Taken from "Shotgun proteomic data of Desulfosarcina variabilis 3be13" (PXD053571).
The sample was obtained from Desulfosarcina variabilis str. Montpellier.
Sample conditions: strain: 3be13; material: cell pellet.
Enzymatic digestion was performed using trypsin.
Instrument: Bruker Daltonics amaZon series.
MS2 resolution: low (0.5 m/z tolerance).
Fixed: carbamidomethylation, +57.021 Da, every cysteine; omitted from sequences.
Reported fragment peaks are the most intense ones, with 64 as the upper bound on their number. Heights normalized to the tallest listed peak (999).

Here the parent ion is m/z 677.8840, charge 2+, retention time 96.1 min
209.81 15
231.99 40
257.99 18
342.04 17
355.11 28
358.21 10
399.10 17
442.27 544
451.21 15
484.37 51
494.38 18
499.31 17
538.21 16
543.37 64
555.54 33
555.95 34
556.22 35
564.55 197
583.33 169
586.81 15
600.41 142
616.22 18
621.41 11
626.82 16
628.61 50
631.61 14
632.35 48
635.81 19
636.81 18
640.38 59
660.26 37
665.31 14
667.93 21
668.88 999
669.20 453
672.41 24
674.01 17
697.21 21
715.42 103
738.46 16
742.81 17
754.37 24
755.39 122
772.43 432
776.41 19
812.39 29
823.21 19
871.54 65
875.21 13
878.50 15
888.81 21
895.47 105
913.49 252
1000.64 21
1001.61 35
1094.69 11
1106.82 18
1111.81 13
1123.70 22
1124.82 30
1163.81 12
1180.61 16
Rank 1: LLQEVGDGTPLGR, 0.99
Mods: none | Chemical formula: C58H99N17O20 | Mass error: +20.8 ppm | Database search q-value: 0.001 | Order not shown by the fragments: P10-L11
Ion assignments: 668.88 precursor-H2O^2; 442.27 y4; 772.43 y8; 913.49 b9; 564.55 y11^2; 583.33 b5; 600.41 y6; 755.39 b7; 895.47 b9-H2O; 715.42 y7; 871.54 y9; 543.37 y5; 640.38 b6; 484.37 b4; 555.95 y11-H2O^2; 812.39 b8; 754.37 y8-H2O; 1123.70 b11; 1000.64 y10; 1180.61 b12